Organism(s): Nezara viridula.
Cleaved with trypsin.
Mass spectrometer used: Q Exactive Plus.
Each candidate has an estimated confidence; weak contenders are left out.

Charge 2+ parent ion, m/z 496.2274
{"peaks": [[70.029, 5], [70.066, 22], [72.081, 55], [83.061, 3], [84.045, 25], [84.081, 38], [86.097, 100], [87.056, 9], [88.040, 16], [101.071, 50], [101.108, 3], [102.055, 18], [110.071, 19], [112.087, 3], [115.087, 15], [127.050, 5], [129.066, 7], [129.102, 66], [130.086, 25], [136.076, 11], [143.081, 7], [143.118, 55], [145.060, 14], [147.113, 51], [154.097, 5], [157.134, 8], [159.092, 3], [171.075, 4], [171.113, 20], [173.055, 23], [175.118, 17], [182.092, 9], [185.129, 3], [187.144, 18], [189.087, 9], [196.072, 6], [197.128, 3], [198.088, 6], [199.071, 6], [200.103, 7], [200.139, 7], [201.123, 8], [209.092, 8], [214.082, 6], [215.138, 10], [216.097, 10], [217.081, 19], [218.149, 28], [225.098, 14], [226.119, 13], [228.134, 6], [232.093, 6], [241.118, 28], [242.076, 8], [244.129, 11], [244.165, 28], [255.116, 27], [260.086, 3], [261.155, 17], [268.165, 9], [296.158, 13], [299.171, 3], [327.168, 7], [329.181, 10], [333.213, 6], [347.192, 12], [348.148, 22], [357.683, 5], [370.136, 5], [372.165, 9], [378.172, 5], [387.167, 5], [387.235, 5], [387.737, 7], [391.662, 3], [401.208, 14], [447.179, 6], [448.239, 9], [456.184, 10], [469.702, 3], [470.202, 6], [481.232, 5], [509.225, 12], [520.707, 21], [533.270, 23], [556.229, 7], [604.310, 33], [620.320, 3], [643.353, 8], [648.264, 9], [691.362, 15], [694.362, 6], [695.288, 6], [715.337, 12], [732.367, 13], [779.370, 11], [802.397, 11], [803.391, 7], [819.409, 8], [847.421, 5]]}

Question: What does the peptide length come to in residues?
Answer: 9 residues.

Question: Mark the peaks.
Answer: 147.113: y1 +K; 218.149: y2 +A; 347.192: y3 +E; 533.270: y4 +W; 604.310: y5 +A; 732.367: y6 +Q; 173.055: b2 +DG; 260.086: b3 +S; 129.102: y1-H2O; 130.086: y1-NH3; 200.139: y2-H2O; 201.123: y2-NH3; 329.181: y3-H2O; 715.337: y6-NH3; 357.683: y6-H2O 2+; 242.076: b3-H2O; 370.136: b4-H2O; 88.040: a1; 145.060: a2; 232.093: a3; 387.167: internal-AWE; 84.045: Imm-E-H2O; 84.081: Imm-K-NH3; 101.071: Imm-Q; 101.108: Imm-K; 102.055: Imm-E; 159.092: Imm-W

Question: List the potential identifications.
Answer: DGSQAWEAK
Confidence in the match: 99%

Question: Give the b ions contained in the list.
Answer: b2 and b3.

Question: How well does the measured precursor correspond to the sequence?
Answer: Referenced to the computed m/z of 496.2276, the error is -0.4 ppm.

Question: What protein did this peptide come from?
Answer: LDLR chaperone boca (NEZAVI_LOCUS14475, A0A9P0HQZ4), residues 142 to 150.